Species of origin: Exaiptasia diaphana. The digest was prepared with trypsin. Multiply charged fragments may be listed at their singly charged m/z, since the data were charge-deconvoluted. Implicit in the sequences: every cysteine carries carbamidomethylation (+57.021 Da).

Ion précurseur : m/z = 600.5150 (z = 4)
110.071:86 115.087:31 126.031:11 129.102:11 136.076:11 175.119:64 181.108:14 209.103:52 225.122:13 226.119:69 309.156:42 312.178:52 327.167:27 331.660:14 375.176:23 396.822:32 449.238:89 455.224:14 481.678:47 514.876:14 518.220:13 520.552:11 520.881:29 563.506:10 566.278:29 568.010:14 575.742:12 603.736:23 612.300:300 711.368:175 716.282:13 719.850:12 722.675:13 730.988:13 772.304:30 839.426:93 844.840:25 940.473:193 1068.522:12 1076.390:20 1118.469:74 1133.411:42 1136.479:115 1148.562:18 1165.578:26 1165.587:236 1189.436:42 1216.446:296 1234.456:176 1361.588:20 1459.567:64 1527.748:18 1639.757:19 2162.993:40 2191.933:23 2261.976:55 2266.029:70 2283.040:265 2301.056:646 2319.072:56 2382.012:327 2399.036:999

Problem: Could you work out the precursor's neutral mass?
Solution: Neutral mass = 4 × (m/z − 1.00728) = 2398.031 Da.

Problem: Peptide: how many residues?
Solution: Its length is 20 residues.

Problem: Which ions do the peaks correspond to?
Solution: 175.119 y1 | 312.178 y2 | 449.238 y3 | 225.122 y3++ | 612.300 y4 | 711.368 y5 | 839.426 y6 | 940.473 y7 | 1165.587 y9 | 1639.757 y14 | 730.988 y18+++ | 2261.976 y19 | 209.103 b2 | 481.678 b8++ | 1076.390 b9 | 1133.411 b10 | 1234.456 b11 | 1459.567 b13 | 520.881 b14+++ | 844.840 b15++ | 1148.562 y9-NH3 | 331.660 b6-H3PO4++ | 375.176 b7-H3PO4++ | 518.220 b10-H3PO4++ | 1136.479 b11-H3PO4 | 1216.446 b11-H2O | 1361.588 b13-H3PO4 | 772.304 b14-NH3++ | 181.108 a2 | 2399.036 p | 226.119 PQ internal | 309.156 TPQ-H2O internal | 327.167 TPQ internal | 455.224 PQTQ internal | 110.071 immonium H | 136.076 immonium Y

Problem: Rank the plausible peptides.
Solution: HANRNS[Phospho]SDNGTPQTQVYHHR
P(correct): 95%

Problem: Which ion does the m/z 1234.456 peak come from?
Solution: m/z: 1234.456 | Ion: b11 | Description: the first 11 residues (HANRNSSDNGT), charge 1+

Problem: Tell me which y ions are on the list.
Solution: y1, y2, y3, y4, y5, y6, y7, y9, y14, y18 and y19.